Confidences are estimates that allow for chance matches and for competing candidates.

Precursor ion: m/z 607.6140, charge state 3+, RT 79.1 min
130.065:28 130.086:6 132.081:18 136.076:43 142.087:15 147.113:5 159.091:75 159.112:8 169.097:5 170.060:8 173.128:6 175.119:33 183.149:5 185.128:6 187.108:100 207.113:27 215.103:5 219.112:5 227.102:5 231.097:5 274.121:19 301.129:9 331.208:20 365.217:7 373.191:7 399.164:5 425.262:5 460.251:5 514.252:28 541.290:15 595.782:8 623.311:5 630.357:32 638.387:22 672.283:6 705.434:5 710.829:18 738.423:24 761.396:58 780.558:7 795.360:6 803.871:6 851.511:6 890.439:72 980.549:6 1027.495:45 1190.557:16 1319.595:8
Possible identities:
1) DVWTEYHEMGLEGVR, 99%
Mods: none
Calculated monoisotopic mass: 1819.8199 Da
Precursor mass error: +0.1 ppm
Explained intensity: 69%
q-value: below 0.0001
Species: Cajanus cajan
Fragment annotation:
Imm-Y	136.076
Imm-W	159.091
y1	175.119
a2	187.108
b2	215.103
internal TE	231.097
internal YH	301.129
y3	331.208
a3	373.191
y4	460.251
y9^2	514.252
y10^2	595.782
y6	630.357
b11-H2O^2	672.283
y12^2	710.829
y7	761.396
y13-NH3^2	795.360
y13^2	803.871
y8	890.439
y9	1027.495
y10	1190.557
y11	1319.595

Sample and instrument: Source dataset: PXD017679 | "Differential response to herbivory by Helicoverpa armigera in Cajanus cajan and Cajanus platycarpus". The specimen is from Cajanus cajan. Conditions of this sample: material: leaf. Proteins were cut into peptides with trypsin. Instrument of acquisition: Q Exactive HF.